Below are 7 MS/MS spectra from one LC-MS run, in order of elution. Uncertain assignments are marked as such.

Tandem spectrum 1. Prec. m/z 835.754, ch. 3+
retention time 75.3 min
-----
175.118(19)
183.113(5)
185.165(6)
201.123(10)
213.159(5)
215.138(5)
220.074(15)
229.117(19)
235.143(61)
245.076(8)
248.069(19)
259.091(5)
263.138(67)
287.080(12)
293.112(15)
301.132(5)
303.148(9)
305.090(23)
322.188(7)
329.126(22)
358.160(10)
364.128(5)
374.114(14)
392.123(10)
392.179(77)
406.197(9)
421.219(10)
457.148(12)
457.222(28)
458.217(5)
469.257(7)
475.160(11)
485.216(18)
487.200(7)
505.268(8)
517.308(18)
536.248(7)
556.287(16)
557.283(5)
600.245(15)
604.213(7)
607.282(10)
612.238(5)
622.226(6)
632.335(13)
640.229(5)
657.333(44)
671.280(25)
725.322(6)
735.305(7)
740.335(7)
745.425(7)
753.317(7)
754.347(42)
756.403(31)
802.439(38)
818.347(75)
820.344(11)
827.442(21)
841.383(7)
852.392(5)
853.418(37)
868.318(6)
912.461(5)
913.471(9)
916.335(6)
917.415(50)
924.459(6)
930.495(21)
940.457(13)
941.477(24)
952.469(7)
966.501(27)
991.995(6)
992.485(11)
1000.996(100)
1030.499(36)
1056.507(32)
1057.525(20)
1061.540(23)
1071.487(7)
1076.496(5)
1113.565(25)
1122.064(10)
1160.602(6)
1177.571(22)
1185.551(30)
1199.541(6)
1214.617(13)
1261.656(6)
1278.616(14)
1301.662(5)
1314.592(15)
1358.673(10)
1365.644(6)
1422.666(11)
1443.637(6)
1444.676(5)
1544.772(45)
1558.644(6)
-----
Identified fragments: 175.118 y1 +R, 517.308 y5, 632.335 y6 +D, 745.425 y7 +L, 802.439 y8 +G, 930.495 y9 +Q, 1061.540 y10 +M, 1160.602 y11 +V, 1261.656 y12 +T, 1544.772 y15 +PGE, 952.469 y18^2 +GC(cam)K(me), 1000.996 y19^2 +P, 1057.525 y20^2 +L, 1122.064 y21^2 +E, 263.138 b2 +VY, 392.179 b3 +E, 505.268 b4 +L, 913.471 y9-17, 991.995 y19-18^2, 992.485 y19-17^2, 235.143 a2, 406.197 YEL internal, 457.222 PGC(cam)K(me) internal
Putative peptide: VYELPGC(cam)K(me)PGETVMQGLDSLAAR (prob. 85%)
Modified residues: carbamidomethylation on C7 and methylation on K8
Chemical formula: C108H177N29O35S2
Matched intensity: 36%
Protein match: fructose-bisphosphate aldolase (FBA1, D7FPZ7)

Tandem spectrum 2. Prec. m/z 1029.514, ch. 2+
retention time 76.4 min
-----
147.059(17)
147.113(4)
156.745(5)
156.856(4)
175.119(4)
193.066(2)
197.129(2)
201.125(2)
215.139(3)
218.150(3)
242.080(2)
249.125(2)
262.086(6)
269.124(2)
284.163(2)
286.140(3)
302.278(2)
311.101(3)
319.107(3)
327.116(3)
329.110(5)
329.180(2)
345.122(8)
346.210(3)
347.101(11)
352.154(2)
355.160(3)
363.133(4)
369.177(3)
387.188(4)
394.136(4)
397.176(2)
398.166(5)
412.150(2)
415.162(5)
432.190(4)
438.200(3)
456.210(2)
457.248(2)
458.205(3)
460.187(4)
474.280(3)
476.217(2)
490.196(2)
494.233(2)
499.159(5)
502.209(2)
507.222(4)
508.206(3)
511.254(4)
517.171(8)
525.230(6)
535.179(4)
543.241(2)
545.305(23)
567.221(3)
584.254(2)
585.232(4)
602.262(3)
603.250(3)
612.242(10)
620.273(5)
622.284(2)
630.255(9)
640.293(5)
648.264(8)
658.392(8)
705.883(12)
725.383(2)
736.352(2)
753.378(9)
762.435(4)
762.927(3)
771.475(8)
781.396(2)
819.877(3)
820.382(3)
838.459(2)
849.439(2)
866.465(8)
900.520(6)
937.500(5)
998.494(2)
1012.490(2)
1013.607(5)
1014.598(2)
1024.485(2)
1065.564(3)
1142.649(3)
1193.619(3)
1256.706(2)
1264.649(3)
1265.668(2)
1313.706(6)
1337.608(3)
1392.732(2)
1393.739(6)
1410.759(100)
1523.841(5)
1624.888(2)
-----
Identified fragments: none
Putative peptide: none found

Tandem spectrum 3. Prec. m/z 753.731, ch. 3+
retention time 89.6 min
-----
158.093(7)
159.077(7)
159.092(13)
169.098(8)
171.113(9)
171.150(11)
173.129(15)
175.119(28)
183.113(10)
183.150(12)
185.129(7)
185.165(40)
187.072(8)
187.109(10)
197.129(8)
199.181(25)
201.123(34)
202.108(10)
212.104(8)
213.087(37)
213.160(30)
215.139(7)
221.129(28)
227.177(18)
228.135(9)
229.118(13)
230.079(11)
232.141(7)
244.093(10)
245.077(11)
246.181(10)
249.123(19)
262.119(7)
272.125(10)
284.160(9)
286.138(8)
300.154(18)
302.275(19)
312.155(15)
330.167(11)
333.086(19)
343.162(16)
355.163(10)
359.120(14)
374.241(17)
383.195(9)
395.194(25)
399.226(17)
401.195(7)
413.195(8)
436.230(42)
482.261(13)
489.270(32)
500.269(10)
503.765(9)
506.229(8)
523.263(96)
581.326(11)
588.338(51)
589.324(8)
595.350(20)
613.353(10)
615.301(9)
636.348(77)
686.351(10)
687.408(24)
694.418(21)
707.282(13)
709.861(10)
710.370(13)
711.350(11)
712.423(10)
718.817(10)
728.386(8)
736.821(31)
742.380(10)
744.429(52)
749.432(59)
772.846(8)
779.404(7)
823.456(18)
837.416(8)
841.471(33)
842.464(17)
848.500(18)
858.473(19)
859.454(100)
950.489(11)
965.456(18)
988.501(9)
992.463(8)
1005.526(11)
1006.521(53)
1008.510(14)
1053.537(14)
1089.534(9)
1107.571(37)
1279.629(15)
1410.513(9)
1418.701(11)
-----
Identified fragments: 246.181 y2 +VK, 374.241 y3 +Q, 489.270 y4 +D, 588.338 y5 +V, 687.408 y6 +V, 744.429 y7 +G, 859.454 y8 +N(deam), 1006.521 y9 +F, 503.765 y9^2, 1107.571 y10 +T, 1418.701 y13 +PDV, 709.861 y13^2, 213.160 b2 +VL, 399.226 b4 +GE, 613.353 b6 +LT, 712.423 b7 +V, 841.471 b8 +E, 1053.537 b10 +PD, 988.501 y9-18, 595.350 b6-18, 694.418 b7-18, 823.456 b8-18, 185.165 a2, 272.125 N(deam)GV internal, 300.154 LGE internal, 312.155 PDV internal, 330.167 TVE internal, 343.162 VDQ internal
Putative peptide: VLGELTVEPDVTFN(deam)GVVDQVK (prob. 98%)
Modified residues: deamidation on N14
Chemical formula: C101H163N23O35
Matched intensity: 38%
Protein match: Asn/thr-rich large protein family protein (Esi_0024_0055, D8LJ44)

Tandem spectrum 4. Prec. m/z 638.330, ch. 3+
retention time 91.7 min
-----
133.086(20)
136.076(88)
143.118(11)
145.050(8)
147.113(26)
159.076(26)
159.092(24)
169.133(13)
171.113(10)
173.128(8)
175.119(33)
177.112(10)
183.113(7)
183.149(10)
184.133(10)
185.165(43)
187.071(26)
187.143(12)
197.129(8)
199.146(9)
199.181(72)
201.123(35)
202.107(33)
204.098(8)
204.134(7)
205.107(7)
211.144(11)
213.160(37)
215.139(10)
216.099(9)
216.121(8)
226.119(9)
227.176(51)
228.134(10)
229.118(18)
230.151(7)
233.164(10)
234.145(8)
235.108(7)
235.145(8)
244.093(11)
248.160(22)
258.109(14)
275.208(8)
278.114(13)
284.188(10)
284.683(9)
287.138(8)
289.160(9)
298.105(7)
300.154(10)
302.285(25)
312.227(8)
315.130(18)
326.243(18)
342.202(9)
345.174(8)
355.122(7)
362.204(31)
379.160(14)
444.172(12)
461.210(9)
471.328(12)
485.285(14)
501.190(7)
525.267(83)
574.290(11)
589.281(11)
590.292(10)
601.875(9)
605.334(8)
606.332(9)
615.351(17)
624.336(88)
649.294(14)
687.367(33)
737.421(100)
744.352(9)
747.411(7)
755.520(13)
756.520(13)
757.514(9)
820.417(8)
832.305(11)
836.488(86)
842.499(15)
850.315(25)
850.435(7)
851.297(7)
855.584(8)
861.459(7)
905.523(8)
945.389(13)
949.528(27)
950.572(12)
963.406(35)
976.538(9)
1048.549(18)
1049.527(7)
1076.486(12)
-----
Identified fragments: 147.113 y1 +K, 248.160 y2 +T, 362.204 y3 +N, 525.267 y4 +Y, 624.336 y5 +V, 737.421 y6 +L, 836.488 y7 +V, 187.071 b2 +DA, 315.130 b3 +Q, 444.172 b4 +E, 501.190 b5 +G, 850.315 b8 +EGY, 963.406 b9 +L, 1076.486 b10 +I, 230.151 y2-18, 345.174 y3-17, 298.105 b3-17, 832.305 b8-18, 945.389 b9-18, 159.076 a2, 287.138 a3, 185.165 IV-28 internal, 199.181 LI-28 internal, 213.160 IV internal, 216.099 NT internal, 227.176 LI internal, 244.093 GEG internal, 258.109 QE internal, 278.114 YN internal, 312.227 VLV internal, 326.243 LIV internal, 379.160 YNT internal, 136.076 immonium Y
Putative peptide: DAQEGEGYLIVLVYNTK as its M+1 isotope (prob. 99%)
Modified residues: none
Chemical formula: C86H134N20O29
Matched intensity: 56%
Protein match: Carotenoid oxygenase (Esi_0023_0168, D8LJ08)

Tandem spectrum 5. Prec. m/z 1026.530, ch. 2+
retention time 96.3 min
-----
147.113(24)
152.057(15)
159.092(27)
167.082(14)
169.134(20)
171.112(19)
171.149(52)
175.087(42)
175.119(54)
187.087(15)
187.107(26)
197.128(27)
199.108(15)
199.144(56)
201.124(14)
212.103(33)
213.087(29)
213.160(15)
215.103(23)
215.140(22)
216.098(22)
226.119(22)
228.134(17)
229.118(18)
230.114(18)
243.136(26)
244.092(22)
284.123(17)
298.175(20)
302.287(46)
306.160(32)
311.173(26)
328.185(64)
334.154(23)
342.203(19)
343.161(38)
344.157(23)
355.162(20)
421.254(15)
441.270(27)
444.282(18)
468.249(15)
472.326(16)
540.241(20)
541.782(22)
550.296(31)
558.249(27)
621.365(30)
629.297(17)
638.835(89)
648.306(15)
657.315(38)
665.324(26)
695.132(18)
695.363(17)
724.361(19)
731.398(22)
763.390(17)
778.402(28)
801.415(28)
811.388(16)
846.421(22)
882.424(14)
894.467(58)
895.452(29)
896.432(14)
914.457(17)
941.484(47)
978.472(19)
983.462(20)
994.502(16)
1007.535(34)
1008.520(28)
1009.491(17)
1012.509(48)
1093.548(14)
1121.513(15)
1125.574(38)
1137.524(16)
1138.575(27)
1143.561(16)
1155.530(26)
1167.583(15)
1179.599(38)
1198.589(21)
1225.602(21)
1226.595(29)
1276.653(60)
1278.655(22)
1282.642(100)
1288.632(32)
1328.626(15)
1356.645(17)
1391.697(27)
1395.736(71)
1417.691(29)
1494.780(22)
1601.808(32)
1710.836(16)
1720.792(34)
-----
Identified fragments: 175.119 y1 +R, 421.254 y3 +VF, 621.365 y5 +SI, 894.467 y8 +GTD, 1007.535 y9 +I, 1138.575 y10 +M, 1225.602 y11 +S, 1282.642 y12 +G, 1395.736 y13 +I, 1494.780 y14 +V, 215.103 b2 +N(deam)V, 343.161 b3 +Q, 558.249 b5 +SQ, 657.315 b6 +V, 914.457 b9 +IGS, 540.241 b5-18, 896.432 b9-18, 1198.589 b12-17, 187.107 a2, 344.157 QSQ internal
Putative peptide: N(deam)VQSQVIGSMIGTDSIVFR (prob. 95%)
Modified residues: deamidation on N1
Chemical formula: C88H146N24O30S
Matched intensity: 25%
Protein match: Pyruvate kinase (Esi_0349_0012, D7FYR2)

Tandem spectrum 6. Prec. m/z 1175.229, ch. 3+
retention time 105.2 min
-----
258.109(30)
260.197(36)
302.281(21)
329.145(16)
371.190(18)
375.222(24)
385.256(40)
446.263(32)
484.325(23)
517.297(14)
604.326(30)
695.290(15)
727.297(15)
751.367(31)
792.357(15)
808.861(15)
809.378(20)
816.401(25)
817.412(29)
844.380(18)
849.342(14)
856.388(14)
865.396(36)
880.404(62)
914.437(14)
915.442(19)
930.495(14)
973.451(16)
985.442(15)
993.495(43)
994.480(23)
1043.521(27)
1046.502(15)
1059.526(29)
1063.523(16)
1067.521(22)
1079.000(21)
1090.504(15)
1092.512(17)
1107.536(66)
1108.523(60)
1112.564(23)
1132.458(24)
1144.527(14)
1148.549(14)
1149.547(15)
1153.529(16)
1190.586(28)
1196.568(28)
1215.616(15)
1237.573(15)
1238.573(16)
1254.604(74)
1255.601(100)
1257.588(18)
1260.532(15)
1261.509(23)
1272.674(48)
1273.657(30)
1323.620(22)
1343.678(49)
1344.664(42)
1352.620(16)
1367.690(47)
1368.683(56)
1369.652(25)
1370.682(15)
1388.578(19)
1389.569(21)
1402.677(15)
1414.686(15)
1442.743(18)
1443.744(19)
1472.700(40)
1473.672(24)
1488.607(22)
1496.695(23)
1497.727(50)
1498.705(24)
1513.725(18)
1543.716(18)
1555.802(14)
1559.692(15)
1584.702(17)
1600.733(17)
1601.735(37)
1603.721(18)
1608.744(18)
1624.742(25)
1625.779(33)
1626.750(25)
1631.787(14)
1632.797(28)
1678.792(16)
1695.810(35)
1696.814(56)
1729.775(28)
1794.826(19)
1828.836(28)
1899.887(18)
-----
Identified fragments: 260.197 y2 +IK, 375.222 y3 +D, 446.263 y4 +A, 517.297 y5 +A, 604.326 y6 +S, 751.367 y7 +M(ox), 880.404 y8 +E, 993.495 y9 +L, 1107.536 y10 +N, 1254.604 y11 +F, 1367.690 y12 +L, 1695.810 y15 +AQE, 1543.716 y27^2, 1067.521 b10, 1196.568 b11 +E, 1472.700 b13 +FE, 1601.735 b14 +Q(deam), 1729.775 b15 +Q, 865.396 b15^2, 1828.836 b16 +V, 1899.887 b17 +A, 1079.000 b19^2 +QE, 1090.504 y10-17, 1237.573 y11-17, 1678.792 y15-17, 1696.814 y30-18^2, 1584.702 b14-17, 792.357 b14-18^2, 856.388 b15-18^2, 1257.588 b22-17^2, 258.109 AAD internal, 329.145 QEA internal, 371.190 QEL internal, 1238.573 y11-17 13C, 1255.601 y11 13C, 1368.683 y12 13C
Putative peptide: IVKPEGQEADEFEQ(deam)QVAQELFNLEM(ox)SAADIK (prob. 55%); or IVKPEGQEADEFEQQ(deam)VAQELFNLEM(ox)SAADIK (prob. 20%); or IVKPEGQEADEFEQQVAQ(deam)ELFNLEM(ox)SAADIK (prob. 10%)
The doubt is over which residue is modified.
Protein match: 40S ribosomal protein S7 (Esi_0055_0017, D7G463)

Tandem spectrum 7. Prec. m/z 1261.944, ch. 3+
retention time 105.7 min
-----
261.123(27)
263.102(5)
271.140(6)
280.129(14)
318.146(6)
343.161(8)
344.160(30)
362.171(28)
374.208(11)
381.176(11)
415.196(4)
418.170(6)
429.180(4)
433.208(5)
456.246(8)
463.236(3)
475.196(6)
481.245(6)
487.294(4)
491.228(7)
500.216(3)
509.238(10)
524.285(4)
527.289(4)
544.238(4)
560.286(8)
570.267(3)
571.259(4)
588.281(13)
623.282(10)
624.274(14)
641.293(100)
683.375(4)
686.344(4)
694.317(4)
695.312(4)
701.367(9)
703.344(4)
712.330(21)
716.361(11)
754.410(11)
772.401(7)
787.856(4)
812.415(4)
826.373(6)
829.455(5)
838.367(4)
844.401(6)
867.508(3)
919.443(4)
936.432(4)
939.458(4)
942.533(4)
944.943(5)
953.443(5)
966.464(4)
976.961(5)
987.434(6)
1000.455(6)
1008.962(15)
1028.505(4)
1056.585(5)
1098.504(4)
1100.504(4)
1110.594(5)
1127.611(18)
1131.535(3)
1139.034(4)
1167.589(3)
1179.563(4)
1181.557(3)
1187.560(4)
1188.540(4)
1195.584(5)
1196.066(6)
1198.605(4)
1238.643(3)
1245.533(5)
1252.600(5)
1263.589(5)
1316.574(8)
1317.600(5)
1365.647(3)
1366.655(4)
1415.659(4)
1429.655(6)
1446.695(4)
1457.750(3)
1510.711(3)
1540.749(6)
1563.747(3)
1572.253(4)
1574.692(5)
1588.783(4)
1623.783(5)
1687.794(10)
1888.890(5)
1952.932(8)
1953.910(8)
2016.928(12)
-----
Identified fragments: 280.129 y2 +FN, 381.176 y3 +T, 544.238 y4 +Y, 641.293 y5 +P, 712.330 y6 +A, 826.373 y7 +N, 939.458 y8 +L, 1167.589 y10 +DL, 271.140 b3 +AAQ, 418.170 b4 +M(ox), 475.196 b5 +G, 588.281 b6 +I, 701.367 b7 +L, 772.401 b8 +A, 1179.563 b11 +MM(diox)I, 1574.692 b14 +HEE, 787.856 b14^2, 1687.794 b15 +I, 844.401 b15^2, 1888.890 b17 +SN, 944.943 b17^2, 2016.928 b18 +Q, 1008.962 b18^2, 1139.034 b20^2 +PY, 1195.584 b21^2 +I, 1366.655 b24^2 +IND, 1572.253 b28^2, 263.102 y2-17, 623.282 y5-18, 624.274 y5-17, 694.317 y6-18, 695.312 y6-17, 1263.589 y11-18, 524.285 b6-64, 570.267 b6-18, 571.259 b6-17, 1510.711 b14-64, 1623.783 b15-64, 936.432 b17-17^2, 1952.932 b18-64, 1000.455 b18-17^2, 1563.747 b28-17^2, 560.286 a6, 261.123 PY internal, 318.146 M(ox)GI internal, 343.161 IND internal, 344.160 PYT-18 internal, 362.171 PYT internal, 374.208 PYI internal, 433.208 APYT internal, 456.246 IIND internal, 487.294 PYII internal, 509.238 IHEE internal, 716.361 PYIIND internal
Putative peptide: AAQM(ox)GILAMM(diox)IHEEISNQPYIINDLLNAPYTFN (prob. 50%); or AAQM(ox)GILAM(diox)MIHEEISNQPYIINDLLNAPYTFN (prob. 40%)
The doubt is over which residue is modified.
Protein match: Light harvesting complex protein (LHCP7, D8LJH9)

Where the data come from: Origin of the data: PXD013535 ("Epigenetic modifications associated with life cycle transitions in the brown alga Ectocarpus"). The analysed material came from Ectocarpus siliculosus. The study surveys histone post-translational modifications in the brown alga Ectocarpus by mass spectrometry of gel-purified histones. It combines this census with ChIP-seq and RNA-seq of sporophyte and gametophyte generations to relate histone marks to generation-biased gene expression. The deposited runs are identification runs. Conditions of this sample: strain: Ec32; material: histones from isolated nuclei; extract: acid-extracted histones, SDS-PAGE gel band, protease digest. The protease here was trypsin. The instrument was Q Exactive HF-X, and the fragmentation method was HCD.